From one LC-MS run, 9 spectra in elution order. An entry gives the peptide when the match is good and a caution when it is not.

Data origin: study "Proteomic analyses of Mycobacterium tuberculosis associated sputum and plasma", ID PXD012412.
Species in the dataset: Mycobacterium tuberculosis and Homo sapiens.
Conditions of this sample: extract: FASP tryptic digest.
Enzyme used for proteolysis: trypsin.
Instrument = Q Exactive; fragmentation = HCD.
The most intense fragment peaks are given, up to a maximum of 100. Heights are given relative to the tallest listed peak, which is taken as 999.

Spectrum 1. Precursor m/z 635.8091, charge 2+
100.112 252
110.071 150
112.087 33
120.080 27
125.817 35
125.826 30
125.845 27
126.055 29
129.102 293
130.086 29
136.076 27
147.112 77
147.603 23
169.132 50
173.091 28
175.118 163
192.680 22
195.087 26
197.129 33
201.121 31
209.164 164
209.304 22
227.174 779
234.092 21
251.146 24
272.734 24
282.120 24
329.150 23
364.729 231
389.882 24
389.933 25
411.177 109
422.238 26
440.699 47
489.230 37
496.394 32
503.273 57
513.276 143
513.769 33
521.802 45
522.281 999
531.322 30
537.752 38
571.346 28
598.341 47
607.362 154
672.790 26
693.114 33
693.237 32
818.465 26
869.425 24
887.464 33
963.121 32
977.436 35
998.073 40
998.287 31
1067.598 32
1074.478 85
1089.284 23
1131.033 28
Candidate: VPPPPPC[Propionamide]CHPR
Est. probability: 30%
Other candidates: none
Matched peaks: 110.07 imm H | 112.09 imm R-NH3 | 169.13 a2+ | 175.12 y1+ | 197.13 b2+ | 440.70 y7++ | 489.23 y8++ | 537.75 y9++ | 977.44 y8+ | 1074.48 y9+

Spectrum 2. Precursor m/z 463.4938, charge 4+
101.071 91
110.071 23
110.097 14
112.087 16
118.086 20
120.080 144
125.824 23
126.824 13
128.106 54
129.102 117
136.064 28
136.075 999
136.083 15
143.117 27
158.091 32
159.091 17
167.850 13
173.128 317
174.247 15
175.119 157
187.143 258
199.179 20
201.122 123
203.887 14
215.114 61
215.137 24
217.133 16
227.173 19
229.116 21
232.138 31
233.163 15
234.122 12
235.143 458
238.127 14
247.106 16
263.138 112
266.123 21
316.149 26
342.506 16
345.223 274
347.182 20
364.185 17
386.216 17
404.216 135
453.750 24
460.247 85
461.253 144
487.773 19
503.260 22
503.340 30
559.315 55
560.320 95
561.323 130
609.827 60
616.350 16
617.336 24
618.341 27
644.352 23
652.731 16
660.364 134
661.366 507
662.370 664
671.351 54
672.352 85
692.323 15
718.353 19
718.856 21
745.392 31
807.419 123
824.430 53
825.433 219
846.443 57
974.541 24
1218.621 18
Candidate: TVTINCPFKTENAQKR at M+1
Est. probability: 98%
Other candidates: none
Modified residues: none | Theoretical neutral mass: 1848.9516 Da | Bonds covered: 8 of 15 | Species: Homo sapiens
Matched peaks: 101.07 imm Q | 112.09 imm R-NH3 | 120.08 imm F | 158.09 y1-NH3+ | 173.13 a2+ | 175.12 y1+ | 201.12 b2+ | 487.77 y8++ | 609.83 y10++ | 616.35 y5+ | 718.35 y12++ | 718.86 y12++ isotope | 745.39 y6+ | 825.43 y14++ | 846.44 y7+ | 974.54 y8+

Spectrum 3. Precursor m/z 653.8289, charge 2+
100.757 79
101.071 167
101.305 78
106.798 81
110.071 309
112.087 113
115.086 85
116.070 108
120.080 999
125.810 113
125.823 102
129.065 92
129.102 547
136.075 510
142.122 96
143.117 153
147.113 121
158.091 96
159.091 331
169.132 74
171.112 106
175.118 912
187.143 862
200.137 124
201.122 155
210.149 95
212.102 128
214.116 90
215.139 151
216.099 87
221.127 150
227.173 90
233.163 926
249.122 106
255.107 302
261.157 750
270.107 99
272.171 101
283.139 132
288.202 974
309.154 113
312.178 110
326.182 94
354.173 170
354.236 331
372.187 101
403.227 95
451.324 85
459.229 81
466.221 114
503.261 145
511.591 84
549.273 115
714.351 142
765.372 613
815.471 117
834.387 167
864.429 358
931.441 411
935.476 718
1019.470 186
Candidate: AGGSVAVLCPYNR
Est. probability: 99%
Other candidates: none
Modified residues: none | Theoretical neutral mass: 1305.6500 Da | Bonds covered: 6 of 12 | Species: Homo sapiens
Matched peaks: 101.07 a2+ | 112.09 imm R-NH3 | 129.07 b2+ | 136.08 imm Y | 158.09 a3+ | 175.12 y1+ | 255.11 b4-H2O+ | 354.17 b5-H2O+ | 372.19 b5+ | 549.27 y4+ | 765.37 y6+ | 864.43 y7+ | 935.48 y8+

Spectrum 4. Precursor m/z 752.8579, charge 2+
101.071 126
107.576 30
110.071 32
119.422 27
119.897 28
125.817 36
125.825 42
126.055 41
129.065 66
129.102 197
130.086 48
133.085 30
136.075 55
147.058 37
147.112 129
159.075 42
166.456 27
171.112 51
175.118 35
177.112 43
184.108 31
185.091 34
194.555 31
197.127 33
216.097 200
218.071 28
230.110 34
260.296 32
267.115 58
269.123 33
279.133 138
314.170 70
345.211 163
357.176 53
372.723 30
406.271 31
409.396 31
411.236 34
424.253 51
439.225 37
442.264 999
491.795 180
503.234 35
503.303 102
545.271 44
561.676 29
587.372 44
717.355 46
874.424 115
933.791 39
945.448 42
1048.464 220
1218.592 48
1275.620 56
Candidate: GATGGLC[Propionamide]DLTCPPTK
Est. probability: 70%
Other candidates: none
Matched peaks: 101.07 a2+ | 129.07 b2+ | 129.10 y1-H2O+ | 130.09 y1-NH3+ | 147.11 y1+ | 159.08 int(TG) | 171.11 int(GL) | 216.10 int(TGG) | 230.11 b3+ | 269.12 b4-H2O+ | 345.21 y3+ | 424.25 y4-H2O+ | 439.23 b6-H2O+ | 442.26 y4+ | 545.27 y5+ | 874.42 y8+ | 1048.46 y9+ | 1218.59 y11+ | 1275.62 y12+

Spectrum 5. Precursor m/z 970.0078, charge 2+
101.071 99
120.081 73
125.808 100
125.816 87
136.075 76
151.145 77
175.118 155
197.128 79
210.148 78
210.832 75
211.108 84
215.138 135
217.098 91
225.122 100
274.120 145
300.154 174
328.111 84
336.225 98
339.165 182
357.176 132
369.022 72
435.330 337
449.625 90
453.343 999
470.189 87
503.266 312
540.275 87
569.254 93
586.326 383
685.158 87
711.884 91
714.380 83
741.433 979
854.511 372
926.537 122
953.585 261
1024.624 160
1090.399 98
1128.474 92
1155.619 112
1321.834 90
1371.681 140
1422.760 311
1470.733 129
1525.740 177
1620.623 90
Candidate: ELGICPDDAAVIPIKNNR at M+1
Est. probability: 90%
Other candidates: none
Modified residues: none | Theoretical neutral mass: 1937.0040 Da | Bonds covered: 7 of 17 | Species: Homo sapiens
Matched peaks: 175.12 y1+ | 215.14 a2+ | 225.12 b2-H2O+ | 274.12 int(GIC) | 300.15 b3+ | 328.11 int(PDD) | 357.18 int(DAAV) | 470.19 int(PDDAA) | 569.25 int(PDDAAV) | 711.88 y13++ | 741.43 y6+ | 854.51 y7+ | 953.59 y8+ | 1024.62 y9+ | 1422.76 y13+

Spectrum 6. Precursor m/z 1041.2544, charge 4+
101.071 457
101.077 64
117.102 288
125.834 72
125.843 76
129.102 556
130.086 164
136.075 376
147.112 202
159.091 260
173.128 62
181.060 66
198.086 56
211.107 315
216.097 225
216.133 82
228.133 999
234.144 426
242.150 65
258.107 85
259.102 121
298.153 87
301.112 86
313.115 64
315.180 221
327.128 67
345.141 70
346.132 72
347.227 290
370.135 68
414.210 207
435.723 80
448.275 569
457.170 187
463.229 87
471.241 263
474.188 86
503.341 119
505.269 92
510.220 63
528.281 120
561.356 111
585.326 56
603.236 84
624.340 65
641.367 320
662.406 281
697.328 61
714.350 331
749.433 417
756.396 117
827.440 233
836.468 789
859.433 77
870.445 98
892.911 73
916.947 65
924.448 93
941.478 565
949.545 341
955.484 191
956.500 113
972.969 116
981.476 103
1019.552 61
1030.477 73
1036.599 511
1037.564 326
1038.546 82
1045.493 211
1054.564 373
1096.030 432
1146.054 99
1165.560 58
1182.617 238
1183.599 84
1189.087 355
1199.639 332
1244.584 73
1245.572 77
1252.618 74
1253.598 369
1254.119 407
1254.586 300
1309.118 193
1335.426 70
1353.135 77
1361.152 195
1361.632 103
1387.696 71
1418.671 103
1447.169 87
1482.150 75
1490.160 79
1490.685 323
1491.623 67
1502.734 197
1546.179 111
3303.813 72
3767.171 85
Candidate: VQWKVDNALQSGNSQESVTEQDSKDSTYSLSSTLTLSK at M+1
Est. probability: 50%
Other candidates: VQWKVDNALQSGN[Deamidated]SQESVTEQDSKDSTYSLSSTLTLSK (prob. 30%); VQWKVDNALQSGNSQ[Deamidated]ESVTEQDSKDSTYSLSSTLTLSK (prob. 5%)
Matched peaks (best match): 101.07 imm Q | 129.10 y1-H2O+ | 130.09 y1-NH3+ | 136.08 imm Y | 147.11 y1+ | 159.09 imm W | 198.09 int(QS-H2O) | 211.11 b2-NH3+ | 216.10 int(QS) | 216.13 y2-H2O+ | 228.13 b2+ | 234.14 y2+ | 242.15 int(LQ) | 258.11 int(QE) | 259.10 int(SGN) | 301.11 int(DNA) | 315.18 int(WK) | 346.13 int(SGNS) | 347.23 y3+ | 414.21 b3+ | 435.72 b7++ | 448.28 y4+ | 471.24 b8++ | 561.36 y5+ | 624.34 b5-NH3+ | 641.37 b5+ | 662.41 y6+ | 697.33 y19+++ | 749.43 y7+ | 756.40 b6+ | 836.47 y8+ | 859.43 y16++ | 870.45 b7+ | 892.91 b16++ | 916.95 y17++ | 924.45 b8-NH3+ | 941.48 b8+ | 949.55 y9+ | 1019.55 y10-NH3+ | 1036.60 y10+ | 1045.49 y19++ | 1054.56 b9+ | 1096.03 y20++ | 1182.62 b10+ | 1189.09 y22++ | 1199.64 y11+ | 1244.58 y23-H2O++ | 1252.62 b11-NH3+ | 1253.60 y23++ | 1309.12 y24-NH3++ | 1361.15 y25++ | 1387.70 y13+ | 1502.73 y14+

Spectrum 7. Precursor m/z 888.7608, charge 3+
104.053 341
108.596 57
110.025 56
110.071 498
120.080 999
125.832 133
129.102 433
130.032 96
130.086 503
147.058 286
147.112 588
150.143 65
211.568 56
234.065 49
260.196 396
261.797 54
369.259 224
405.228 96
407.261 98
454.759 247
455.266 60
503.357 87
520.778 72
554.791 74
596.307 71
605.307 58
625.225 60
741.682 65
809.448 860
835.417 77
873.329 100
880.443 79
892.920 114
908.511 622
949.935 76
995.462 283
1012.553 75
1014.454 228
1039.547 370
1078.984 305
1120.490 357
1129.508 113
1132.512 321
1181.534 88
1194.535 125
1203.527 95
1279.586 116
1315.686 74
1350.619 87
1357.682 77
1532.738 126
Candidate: LVRPEVDVMC[Propionamide]TAFHDNEETFLK
Est. probability: 75%
Other candidates: none
Matched peaks: 104.05 imm M | 110.07 imm H | 120.08 imm F | 129.10 y1-H2O+ | 130.09 y1-NH3+ | 147.11 y1+ | 260.20 y2+ | 369.26 b3+ | 405.23 b7++ | 407.26 y3+ | 454.76 b8++ | 809.45 b7+ | 835.42 b14++ | 880.44 y7+ | 892.92 b15++ | 908.51 b8+ | 949.94 b16++ | 995.46 y8+ | 1014.45 b17++ | 1039.55 b9+ | 1078.98 b18++ | 1120.49 b19-H2O++ | 1129.51 b19++ | 1132.51 y9+ | 1194.54 b20-NH3++ | 1279.59 y10+ | 1350.62 y11+ | 1532.74 b13+

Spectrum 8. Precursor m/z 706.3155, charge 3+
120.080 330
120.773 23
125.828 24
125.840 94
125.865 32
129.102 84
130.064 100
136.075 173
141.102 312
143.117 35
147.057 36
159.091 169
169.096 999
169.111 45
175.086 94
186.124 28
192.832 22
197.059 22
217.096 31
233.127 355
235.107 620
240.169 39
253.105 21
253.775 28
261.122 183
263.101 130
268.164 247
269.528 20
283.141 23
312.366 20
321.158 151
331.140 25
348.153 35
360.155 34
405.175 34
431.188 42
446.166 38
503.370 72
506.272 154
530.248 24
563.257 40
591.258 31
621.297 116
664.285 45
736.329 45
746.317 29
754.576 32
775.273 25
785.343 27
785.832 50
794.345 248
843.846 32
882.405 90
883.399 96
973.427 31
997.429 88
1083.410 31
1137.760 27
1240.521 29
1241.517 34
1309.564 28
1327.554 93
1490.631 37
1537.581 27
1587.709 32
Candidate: DFPAVPYSGWDFNDGKC[Propionamide]K
Est. probability: 75%
Other candidates: none
Matched peaks: 120.08 imm F | 129.10 y1-H2O+ | 136.08 imm Y | 141.10 int(PA-CO) | 159.09 imm W | 169.10 int(PA) | 186.12 int(GK) | 233.13 int(PY-CO) | 235.11 a2+ | 261.12 int(PY) | 263.10 b2+ | 268.16 int(PAV) | 321.16 y2+ | 331.14 int(SGW) | 348.15 int(PYS) | 360.16 b3+ | 405.18 int(PYSG) | 431.19 b4+ | 446.17 int(SGWD) | 506.27 y4+ | 530.25 b5+ | 621.30 y5+ | 664.29 y11++ | 785.34 y13-H2O++ | 785.83 y13-NH3++ | 794.35 y13++ | 882.41 y7+ | 997.43 y8+ | 1240.52 y10+ | 1241.52 y10+ isotope | 1309.56 y11-H2O+ | 1327.55 y11+ | 1490.63 y12+ | 1587.71 y13+

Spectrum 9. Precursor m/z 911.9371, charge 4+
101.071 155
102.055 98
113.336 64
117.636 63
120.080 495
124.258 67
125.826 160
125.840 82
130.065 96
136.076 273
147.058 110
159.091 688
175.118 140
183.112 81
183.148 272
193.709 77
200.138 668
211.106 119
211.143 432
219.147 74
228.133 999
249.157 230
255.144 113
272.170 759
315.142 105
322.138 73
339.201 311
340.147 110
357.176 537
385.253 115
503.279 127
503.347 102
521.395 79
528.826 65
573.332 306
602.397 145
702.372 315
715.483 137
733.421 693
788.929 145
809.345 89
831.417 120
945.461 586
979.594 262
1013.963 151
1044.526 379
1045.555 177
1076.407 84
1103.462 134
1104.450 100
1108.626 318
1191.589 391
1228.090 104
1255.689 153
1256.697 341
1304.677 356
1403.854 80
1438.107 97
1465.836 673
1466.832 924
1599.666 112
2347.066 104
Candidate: YLC[Propionamide]GAHSDGQLQEGSPIQAWQLFVNEESTIPR
Est. probability: 35%
Other candidates: none
Matched peaks: 101.07 imm Q | 102.06 imm E | 120.08 imm F | 136.08 imm Y | 159.09 imm W | 175.12 y1+ | 249.16 a2+ | 255.14 y2-NH3+ | 272.17 y2+ | 339.20 int(PIQ) | 385.25 y3+ | 573.33 y5+ | 702.37 y6+ | 809.35 b15++ | 831.42 y7+ | 945.46 y8+ | 1013.96 b19++ | 1044.53 y9+ | 1103.46 b10+ | 1191.59 y10+ | 1304.68 y11+ | 1599.67 b15-H2O+